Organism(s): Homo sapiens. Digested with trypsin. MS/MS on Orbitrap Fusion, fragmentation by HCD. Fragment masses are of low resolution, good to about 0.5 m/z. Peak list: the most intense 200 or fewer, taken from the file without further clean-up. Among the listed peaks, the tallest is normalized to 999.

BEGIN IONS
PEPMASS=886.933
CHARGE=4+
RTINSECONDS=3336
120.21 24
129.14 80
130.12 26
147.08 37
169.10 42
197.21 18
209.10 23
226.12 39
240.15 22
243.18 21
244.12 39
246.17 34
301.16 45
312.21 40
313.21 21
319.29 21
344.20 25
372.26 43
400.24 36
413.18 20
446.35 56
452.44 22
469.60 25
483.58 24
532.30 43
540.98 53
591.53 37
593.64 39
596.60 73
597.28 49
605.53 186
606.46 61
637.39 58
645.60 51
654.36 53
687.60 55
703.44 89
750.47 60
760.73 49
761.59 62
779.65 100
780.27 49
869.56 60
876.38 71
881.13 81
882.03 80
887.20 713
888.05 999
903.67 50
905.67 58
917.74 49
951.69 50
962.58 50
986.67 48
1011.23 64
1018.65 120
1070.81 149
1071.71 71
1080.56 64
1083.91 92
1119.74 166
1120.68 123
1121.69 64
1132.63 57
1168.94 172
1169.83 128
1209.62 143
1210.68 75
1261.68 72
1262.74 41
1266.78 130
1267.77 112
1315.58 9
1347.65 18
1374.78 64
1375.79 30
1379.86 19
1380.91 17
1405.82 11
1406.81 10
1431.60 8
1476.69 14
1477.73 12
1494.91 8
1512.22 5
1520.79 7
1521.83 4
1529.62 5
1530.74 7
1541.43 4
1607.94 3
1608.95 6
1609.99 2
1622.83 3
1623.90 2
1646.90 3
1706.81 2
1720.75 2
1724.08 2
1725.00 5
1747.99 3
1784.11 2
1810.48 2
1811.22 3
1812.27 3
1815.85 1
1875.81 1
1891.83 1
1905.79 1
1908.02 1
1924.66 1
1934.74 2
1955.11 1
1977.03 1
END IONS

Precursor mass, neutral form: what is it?
Computed: 3543.703 Da. Method: (m/z − 1.00728) × 4.

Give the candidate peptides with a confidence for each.
NKEQHLSENEPVDTNSDNNLFTDTDLKSIVK (confidence 99%)

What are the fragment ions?
147.08,y1
246.17,y2
446.35,y4
687.60,y6
903.67,y8
452.44,y8++
1018.65,y9
1119.74,y10
1266.78,y11
1379.86,y12
1607.94,y14
905.67,y16++
962.58,y17++
1070.81,y19++
1168.94,y21++
779.65,y21+++
243.18,b2
372.26,b3
637.39,b5
319.29,b5++
750.47,b6
1080.56,b9
540.98,b9++
1209.62,b10
605.53,b10++
1405.82,b12
703.44,b12++
1520.79,b13
1083.91,b19++
129.14,y1-H2O
226.12,b2-NH3
120.21,immonium F
1120.68,y10 M+1
1210.68,b10 M+1
1267.77,y11 M+1
1380.91,y12 M+1
1406.81,b12 M+1
1521.83,b13 M+1